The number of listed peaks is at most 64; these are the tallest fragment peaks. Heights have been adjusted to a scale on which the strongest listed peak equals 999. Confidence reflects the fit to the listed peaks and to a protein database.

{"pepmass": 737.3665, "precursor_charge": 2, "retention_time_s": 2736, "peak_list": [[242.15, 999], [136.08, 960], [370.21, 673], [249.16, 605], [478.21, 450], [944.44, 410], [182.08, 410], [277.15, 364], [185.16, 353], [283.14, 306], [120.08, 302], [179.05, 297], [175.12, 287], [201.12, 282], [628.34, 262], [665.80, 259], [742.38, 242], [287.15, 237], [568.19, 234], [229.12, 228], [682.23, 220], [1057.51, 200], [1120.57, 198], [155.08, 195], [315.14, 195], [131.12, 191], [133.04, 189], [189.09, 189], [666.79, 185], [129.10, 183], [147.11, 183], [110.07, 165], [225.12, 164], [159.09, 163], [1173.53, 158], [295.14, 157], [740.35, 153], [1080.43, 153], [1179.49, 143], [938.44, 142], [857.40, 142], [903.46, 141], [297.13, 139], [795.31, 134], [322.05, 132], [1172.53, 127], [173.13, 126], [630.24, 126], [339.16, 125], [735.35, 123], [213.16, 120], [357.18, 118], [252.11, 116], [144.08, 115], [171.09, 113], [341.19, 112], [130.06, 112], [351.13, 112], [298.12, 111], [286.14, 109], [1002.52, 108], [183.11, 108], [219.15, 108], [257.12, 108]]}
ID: TSLDLSDNPGLGER
Estimated confidence: fairly confident
Other possibilities: nothing close
Modifications: none | Calculated mass: 1472.7107 Da | Intensity explained: 14% | Bond coverage: 8 of 13 | From protein: Monocyte differentiation antigen CD14 (CD14, P08571) | Position in protein: 197-210 | Taxon: Homo sapiens | Observed mass: 1472.718 Da | Order taken from the database: T1-S2, P9-E13
Fragment ions: y1 (175.12) | y6 (628.34) | y7 (742.38) | y8 (857.40) | y9 (944.44) | y10 (1057.51) | y11 (1172.53) | b2 (189.09) | y11 M+1 (1173.53)

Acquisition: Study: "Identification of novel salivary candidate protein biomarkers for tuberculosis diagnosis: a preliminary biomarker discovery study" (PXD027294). The analysed material came from Homo sapiens. Sample conditions: material: saliva. Cleavage enzyme: trypsin. Precursors were fragmented using HCD; instrument: Q Exactive.